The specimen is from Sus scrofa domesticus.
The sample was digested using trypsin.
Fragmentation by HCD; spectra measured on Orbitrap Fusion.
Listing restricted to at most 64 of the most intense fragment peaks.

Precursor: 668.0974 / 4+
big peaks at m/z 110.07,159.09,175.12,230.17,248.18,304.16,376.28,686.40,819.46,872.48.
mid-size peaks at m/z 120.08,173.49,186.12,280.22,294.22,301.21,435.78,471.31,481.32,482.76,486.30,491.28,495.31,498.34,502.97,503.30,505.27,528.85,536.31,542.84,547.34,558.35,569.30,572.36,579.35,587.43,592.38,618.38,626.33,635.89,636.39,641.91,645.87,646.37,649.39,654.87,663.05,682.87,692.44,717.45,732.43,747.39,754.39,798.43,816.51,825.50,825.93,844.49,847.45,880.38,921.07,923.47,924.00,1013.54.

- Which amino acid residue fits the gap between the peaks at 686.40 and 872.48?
  The match is tryptophan (W): gap 186.08, residue mass 186.08.

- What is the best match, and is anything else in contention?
  [TMT6plex]-AGLTNWHAGNIEVGHSM[Oxidation]IC[Carbamidomethyl]K[TMT6plex] [99%]

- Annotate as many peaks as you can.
  110.07 = immonium H, 159.09 = immonium W, 230.17 = intact tag, 301.21 = b1, 376.28 = y1, 471.31 = b3, 505.27 = b7++, 536.31 = y2, 569.30 = b9++, 572.36 = b4, 626.33 = b10++, 649.39 = y3, 682.87 = b11++, 686.40 = b5, 732.43 = y4-CH4SO, 747.39 = b12++, 819.46 = y5-CH4SO, 844.49 = a6, 872.48 = b6, 1013.54 = y7-CH4SO